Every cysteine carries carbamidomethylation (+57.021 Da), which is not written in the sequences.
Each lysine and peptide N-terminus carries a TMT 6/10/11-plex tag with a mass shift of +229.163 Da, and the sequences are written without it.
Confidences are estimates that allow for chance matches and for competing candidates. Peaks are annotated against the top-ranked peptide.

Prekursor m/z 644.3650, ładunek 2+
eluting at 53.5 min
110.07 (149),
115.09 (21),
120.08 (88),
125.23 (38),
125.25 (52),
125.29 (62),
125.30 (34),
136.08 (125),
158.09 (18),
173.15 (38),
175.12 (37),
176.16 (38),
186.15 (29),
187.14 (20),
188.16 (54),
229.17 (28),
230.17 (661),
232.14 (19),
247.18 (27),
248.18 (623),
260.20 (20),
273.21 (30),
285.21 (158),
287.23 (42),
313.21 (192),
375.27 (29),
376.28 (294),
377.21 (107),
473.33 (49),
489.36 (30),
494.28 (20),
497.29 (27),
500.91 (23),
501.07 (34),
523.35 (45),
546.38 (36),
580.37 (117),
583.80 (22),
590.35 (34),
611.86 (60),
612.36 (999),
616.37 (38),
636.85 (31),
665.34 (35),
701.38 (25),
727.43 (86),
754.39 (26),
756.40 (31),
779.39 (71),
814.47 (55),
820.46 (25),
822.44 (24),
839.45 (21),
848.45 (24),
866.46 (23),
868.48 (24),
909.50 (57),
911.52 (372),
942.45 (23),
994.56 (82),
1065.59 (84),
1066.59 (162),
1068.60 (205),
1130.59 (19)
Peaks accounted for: 376.28 (y1); 523.35 (y2); 580.37 (y3); 727.43 (y4); 814.47 (y5); 911.52 (y6); 377.21 (b1); 497.29 (b3-CH4SO); 701.38 (b5-CH4SO); 848.45 (b6-CH4SO); 612.36 (parent-CH4SO++); 120.08 (imm F); 230.17 (intact tag)
Suggested sequence: M(+15.99)PSFGFK
Conf.: 99%
Modified residues: oxidation on M1 | Elemental formula: C55[13C]8H96N10[15N]2O14S | Precursor mass error: +4.3 ppm | Explained intensity: 48% | Backbone bonds with an ion: 6 of 6 | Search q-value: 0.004 | From protein: AHNAK nucleoprotein (A0A8C5BC92) | Stretches of unproven order: none

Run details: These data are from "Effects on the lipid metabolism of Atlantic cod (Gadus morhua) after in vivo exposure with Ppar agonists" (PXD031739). Sample organism: Gadus morhua. Experimental condition: material: liver. Digested with trypsin. MS2 spectra: HCD, acquired on Q Exactive.